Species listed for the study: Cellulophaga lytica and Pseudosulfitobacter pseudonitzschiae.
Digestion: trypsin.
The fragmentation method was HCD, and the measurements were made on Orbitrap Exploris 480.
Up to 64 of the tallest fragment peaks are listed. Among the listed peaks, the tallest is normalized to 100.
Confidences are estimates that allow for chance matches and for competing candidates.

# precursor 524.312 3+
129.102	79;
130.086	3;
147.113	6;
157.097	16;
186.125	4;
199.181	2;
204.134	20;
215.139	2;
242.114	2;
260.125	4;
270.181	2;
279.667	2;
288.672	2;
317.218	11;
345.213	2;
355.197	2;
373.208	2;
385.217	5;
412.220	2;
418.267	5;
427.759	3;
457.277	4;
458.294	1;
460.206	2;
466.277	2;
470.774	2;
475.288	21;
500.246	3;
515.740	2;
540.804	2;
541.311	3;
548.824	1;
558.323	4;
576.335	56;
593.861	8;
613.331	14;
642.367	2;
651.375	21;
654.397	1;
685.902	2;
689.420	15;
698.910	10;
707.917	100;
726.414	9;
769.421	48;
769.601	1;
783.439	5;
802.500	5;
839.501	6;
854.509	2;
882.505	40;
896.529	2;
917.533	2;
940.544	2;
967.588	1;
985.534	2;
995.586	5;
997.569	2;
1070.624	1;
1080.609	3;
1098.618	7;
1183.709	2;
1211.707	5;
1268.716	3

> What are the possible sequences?
GVLDRIDIITGTLGK
ID confidence: 99%
Not ruled out: none close

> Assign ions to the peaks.
| m/z | ion |
|---|---|
| 147.11 | y_1 |
| 204.13 | y_2 |
| 317.22 | y_3 |
| 418.27 | y_4 |
| 475.29 | y_5 |
| 576.34 | y_6 |
| 288.67 | y_6^2 |
| 689.42 | y_7 |
| 345.21 | y_7^2 |
| 802.50 | y_8 |
| 917.53 | y_9 |
| 593.86 | y_11^2 |
| 651.38 | y_12^2 |
| 707.92 | y_13^2 |
| 157.10 | b_2 |
| 270.18 | b_3 |
| 541.31 | b_5 |
| 654.40 | b_6 |
| 769.42 | b_7 |
| 385.22 | b_7^2 |
| 882.51 | b_8 |
| 995.59 | b_9 |
| 548.82 | b_10^2 |
| 130.09 | y_1-NH3 |
| 186.13 | y_2-H2O |
| 457.28 | y_5-H2O |
| 558.32 | y_6-H2O |
| 279.67 | y_6-H2O^2 |
| 642.37 | y_12-H2O^2 |
| 698.91 | y_13-H2O^2 |
| 129.10 | a_2 |
| 854.51 | a_8 |
| 967.59 | a_9 |
| 215.14 | internal IT |
| 242.11 | internal TGT-H2O |
| 260.13 | internal TGT |
| 373.21 | internal ITGT |
| 500.25 | internal DRID |

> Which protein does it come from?
2-amino-3-ketobutyrate coenzyme A ligase (kbl, F0RGP3, Cellulophaga lytica), residues 230 to 244.

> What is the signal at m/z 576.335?
The signal at m/z 576.335 corresponds to y_6, namely the last 6 residues (TGTLGK), charge 1+.

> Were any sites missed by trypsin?
Cleavage did not occur after R5; the total is 1.

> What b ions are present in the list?
b2, b3, b5, b6, b7, b8, b9 and b10.